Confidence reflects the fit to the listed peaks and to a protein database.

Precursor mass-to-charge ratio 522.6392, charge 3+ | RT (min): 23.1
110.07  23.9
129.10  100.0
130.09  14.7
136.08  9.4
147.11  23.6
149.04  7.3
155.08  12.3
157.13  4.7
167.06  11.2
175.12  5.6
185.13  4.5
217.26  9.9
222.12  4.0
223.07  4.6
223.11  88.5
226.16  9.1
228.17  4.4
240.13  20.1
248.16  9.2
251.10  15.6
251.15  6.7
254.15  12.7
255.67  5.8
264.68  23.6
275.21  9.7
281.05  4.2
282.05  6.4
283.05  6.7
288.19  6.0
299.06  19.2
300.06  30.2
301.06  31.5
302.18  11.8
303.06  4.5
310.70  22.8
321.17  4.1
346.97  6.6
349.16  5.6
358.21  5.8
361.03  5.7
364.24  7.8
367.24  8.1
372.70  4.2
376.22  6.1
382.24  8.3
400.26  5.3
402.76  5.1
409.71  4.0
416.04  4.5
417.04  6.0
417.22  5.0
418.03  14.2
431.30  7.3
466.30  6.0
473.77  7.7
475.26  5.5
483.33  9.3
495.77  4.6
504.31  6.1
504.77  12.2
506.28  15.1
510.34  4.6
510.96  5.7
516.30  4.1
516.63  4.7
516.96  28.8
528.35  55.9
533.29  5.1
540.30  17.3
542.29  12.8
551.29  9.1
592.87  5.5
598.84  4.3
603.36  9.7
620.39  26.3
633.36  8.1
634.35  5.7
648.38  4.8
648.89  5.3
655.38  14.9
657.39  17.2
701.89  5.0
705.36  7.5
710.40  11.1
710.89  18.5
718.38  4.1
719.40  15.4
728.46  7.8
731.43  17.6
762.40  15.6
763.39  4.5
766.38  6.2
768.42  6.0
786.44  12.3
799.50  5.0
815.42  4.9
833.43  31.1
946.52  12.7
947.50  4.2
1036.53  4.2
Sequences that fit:
- KQLLHLAEEKQTK: 99%
Formula: C69H120N20O21; Bond coverage: 12 of 12; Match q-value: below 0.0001; From protein: Vigilin (Hdlbp, Q8VDJ3); Location: 714-726; Species: Mus musculus; Order not fixed by the main ion series: none
Annotation: imm. H at 110.07, y1-H2O at 129.10, y1-NH3 at 130.09, y1 at 147.11, b2-NH3 at 240.13, y2 at 248.16, b5-NH3^2 at 302.18, b5^2 at 310.70, y3-H2O at 358.21, int LLH at 364.24, b6^2 at 367.24, y6-H2O^2 at 372.70, y3 at 376.22, b7^2 at 402.76, y7^2 at 417.22, b4-NH3 at 466.30, y8^2 at 473.77, b4 at 483.33, y4 at 504.31, p-H2O^3 at 516.63, p-NH3^3 at 516.96, y9-H2O^2 at 533.29, y9^2 at 542.29, y10^2 at 598.84, b5-NH3 at 603.36, b5 at 620.39, y5 at 633.36, y11^2 at 655.38, b12-NH3^2 at 701.89, b12^2 at 710.40, y12-NH3^2 at 710.89, y12^2 at 719.40, y6 at 762.40, y7-H2O at 815.42, y7 at 833.43, y8 at 946.52

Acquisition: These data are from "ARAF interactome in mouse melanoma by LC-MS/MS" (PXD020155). Derived from Mus musculus. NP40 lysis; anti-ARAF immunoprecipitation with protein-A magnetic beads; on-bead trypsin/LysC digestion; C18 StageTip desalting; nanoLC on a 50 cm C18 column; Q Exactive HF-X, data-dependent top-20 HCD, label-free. Sample conditions: strain: NRAS-mutated mouse melanoma cells; material: cultured melanoma cells; medium: HAM F-12 with 10% fetal bovine serum; extract: anti-ARAF immunoprecipitation, on-bead tryptic digest. The proteins were cleaved with trypsin. MS/MS on Q Exactive HF-X, fragmentation by HCD.